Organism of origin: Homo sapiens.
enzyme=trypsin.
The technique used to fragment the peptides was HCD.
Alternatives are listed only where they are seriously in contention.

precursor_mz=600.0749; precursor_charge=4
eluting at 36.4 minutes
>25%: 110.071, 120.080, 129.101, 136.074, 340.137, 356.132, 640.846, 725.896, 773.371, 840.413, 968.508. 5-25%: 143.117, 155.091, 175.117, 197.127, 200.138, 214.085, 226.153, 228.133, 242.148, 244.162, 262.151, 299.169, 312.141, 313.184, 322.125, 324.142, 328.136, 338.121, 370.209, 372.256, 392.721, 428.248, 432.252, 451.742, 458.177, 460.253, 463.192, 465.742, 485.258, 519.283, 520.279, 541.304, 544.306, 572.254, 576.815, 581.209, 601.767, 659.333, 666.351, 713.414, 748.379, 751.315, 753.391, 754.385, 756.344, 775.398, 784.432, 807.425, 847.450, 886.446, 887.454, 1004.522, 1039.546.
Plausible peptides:
  LKRNSNAYGIGALAKSSFSGISR (confidence 99%)
Modifications: none
Formula: C104H173N33O32
Theoretical neutral mass: 2396.2924 Da
Protein match: Protein FAM131B (FAM131B, Q86XD5)
Species: Homo sapiens
Neutral mass: 2396.270 Da
Stretches of unproven order: L1-A7, G11-A12, G20-I21
Matched peaks: 175.117 y1, 262.151 y2, 432.252 y4, 519.283 y5, 666.351 y6, 753.391 y7, 840.413 y8, 968.508 y9, 1039.546 y10, 520.279 y10++, 576.815 y11++, 640.846 y13++, 725.896 y15++, 807.425 y16++, 784.432 b7, 392.721 b7++, 1004.522 b9, 465.742 b8-NH3++, 228.133 int. GIG, 242.148 int. IGA, 299.169 int. GIGA, 313.184 int. GALA, 120.080 imm. F, 136.074 imm. Y